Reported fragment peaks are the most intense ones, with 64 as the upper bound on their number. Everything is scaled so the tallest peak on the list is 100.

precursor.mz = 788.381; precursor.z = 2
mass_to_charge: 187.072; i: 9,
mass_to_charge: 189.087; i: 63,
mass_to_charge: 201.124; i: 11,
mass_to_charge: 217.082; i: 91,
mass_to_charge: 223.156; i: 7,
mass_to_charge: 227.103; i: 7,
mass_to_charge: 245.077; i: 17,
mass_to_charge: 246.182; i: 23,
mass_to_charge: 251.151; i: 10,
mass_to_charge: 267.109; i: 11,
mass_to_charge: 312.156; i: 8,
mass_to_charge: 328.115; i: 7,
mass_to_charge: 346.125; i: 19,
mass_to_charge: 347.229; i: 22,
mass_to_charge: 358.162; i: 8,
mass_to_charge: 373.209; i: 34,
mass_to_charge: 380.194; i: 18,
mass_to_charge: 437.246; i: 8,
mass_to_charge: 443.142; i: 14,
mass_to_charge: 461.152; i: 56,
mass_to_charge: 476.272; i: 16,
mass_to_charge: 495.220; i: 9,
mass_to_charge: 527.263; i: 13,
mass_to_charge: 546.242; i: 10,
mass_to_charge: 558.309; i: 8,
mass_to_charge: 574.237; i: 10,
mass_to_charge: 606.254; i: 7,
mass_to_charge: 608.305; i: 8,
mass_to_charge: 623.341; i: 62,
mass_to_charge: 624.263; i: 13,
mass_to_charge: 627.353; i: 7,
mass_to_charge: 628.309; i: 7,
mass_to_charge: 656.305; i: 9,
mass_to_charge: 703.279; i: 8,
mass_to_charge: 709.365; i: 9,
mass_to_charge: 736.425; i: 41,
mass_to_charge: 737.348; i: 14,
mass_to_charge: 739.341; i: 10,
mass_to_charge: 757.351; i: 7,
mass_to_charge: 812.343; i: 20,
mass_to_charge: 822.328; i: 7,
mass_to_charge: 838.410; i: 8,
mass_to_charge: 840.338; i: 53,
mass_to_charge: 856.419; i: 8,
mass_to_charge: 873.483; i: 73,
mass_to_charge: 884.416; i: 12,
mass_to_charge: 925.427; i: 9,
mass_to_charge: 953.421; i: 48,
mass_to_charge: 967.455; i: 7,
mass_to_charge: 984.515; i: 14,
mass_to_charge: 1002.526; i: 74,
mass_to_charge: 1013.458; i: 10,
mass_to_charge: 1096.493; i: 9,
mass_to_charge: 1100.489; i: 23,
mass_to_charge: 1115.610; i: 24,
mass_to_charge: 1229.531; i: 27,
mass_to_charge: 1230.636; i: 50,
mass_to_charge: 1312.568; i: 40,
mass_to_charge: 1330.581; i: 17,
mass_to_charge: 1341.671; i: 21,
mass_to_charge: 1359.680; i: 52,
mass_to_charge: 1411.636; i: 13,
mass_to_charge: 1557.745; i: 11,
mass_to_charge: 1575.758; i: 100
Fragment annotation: 246.182 (y2 +VK) | 347.229 (y3 +T) | 476.272 (y4 +E) | 623.341 (y5 +F) | 736.425 (y6 +I) | 873.483 (y7 +H) | 437.246 (y7(2+)) | 1002.526 (y8 +E) | 1115.610 (y9 +I) | 558.309 (y9(2+)) | 1230.636 (y10 +D) | 1359.680 (y11 +E) | 217.082 (b2 +SE) | 346.125 (b3 +E) | 461.152 (b4 +D) | 574.237 (b5 +I) | 703.279 (b6 +E) | 840.338 (b7 +H) | 953.421 (b8 +I) | 1100.489 (b9 +F) | 1229.531 (b10 +E) | 1330.581 (b11 +T) | 984.515 (y8-H2O) | 1341.671 (y11-H2O) | 328.115 (b3-H2O) | 443.142 (b4-H2O) | 822.328 (b7-H2O) | 1312.568 (b11-H2O) | 1411.636 (b12-H2O) | 189.087 (a2) | 546.242 (a5) | 812.343 (a7) | 925.427 (a8) | 1575.758 (p) | 201.124 (int TV) | 223.156 (int HI-CO) | 245.077 (int ED) | 251.151 (int HI) | 267.109 (int EH) | 358.162 (int EDI) | 380.194 (int IEH) | 495.220 (int DIEH) | 527.263 (int EHIF)
Call: SEEDIEHIFETVK (prob. 0.99)
Chemical formula: C69H106N16O26 | Monoisotopic mass: 1574.7464 Da | Backbone bonds with an ion: 10 of 12 | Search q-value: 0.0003 | Source protein: Urea amidolyase (DUR1,2, P32528) | Location: 803-815 | Organism: Saccharomyces cerevisiae | Observed mass: 1574.747 Da | Residues the ladder does not order: S1-E2, V12-K13

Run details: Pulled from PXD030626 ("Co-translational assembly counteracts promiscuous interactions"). The sample is from Saccharomyces cerevisiae. The sample: material: affinity pull-down eluate. Proteins were cut into peptides with trypsin. Instrument of acquisition: Orbitrap Fusion Lumos. Fragments with a clear isotope pattern were recalculated as singly charged ions.